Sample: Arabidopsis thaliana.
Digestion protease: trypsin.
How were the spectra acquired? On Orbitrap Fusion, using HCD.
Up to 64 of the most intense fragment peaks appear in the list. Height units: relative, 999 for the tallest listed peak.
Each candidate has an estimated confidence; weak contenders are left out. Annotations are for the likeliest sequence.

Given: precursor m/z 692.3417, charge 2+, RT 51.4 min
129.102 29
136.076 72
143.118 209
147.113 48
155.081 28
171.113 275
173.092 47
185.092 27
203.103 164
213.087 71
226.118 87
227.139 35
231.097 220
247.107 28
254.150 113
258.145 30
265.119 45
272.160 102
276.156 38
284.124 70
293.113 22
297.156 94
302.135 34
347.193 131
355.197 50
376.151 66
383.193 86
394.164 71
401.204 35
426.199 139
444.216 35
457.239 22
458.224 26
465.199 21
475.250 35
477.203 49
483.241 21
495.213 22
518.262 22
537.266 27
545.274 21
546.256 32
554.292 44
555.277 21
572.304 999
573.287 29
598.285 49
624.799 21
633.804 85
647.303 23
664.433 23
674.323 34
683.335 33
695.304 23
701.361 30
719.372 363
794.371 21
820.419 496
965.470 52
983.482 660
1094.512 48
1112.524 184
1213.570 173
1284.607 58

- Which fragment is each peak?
  147.113: y(1)
276.156: y(2)
347.193: y(3)
475.250: y(4)
572.304: y(5)
719.372: y(6)
820.419: y(7)
983.482: y(8)
1112.524: y(9)
1213.570: y(10)
1284.607: y(11)
171.113: b(2)
272.160: b(3)
401.204: b(4)
129.102: y(1)-H2O
258.145: y(2)-H2O
457.239: y(4)-H2O
458.224: y(4)-NH3
554.292: y(5)-H2O
555.277: y(5)-NH3
701.361: y(6)-H2O
965.470: y(8)-H2O
483.241: y(8)-H2O++
1094.512: y(9)-H2O
598.285: y(10)-H2O++
633.804: y(11)-H2O++
254.150: b(3)-H2O
383.193: b(4)-H2O
546.256: b(5)-H2O
647.303: b(6)-H2O
794.371: b(7)-H2O
143.118: a(2)
683.335: prec-H2O++
155.081: internal AT-H2O
173.092: internal AT
203.103: internal TE-CO
213.087: internal TE-H2O
226.118: internal PQ
231.097: internal TE
247.107: internal YT-H2O
265.119: internal YT
284.124: internal ATE-H2O
293.113: internal EY
297.156: internal PQA
302.135: internal ATE
426.199: internal PQAE
465.199: internal ATEY
136.076: immonium Y

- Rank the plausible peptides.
  VATEYTFPQAEK
Est. probability: 0.99
Could also be: none in contention

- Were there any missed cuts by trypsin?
  Count: 0.

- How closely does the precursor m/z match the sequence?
  A theoretical m/z of 692.3432 puts the error at -2.1 ppm.

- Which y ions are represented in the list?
  y1, y2, y3, y4, y5, y6, y7, y8, y9, y10 and y11.

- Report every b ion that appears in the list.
  b2, b3 and b4.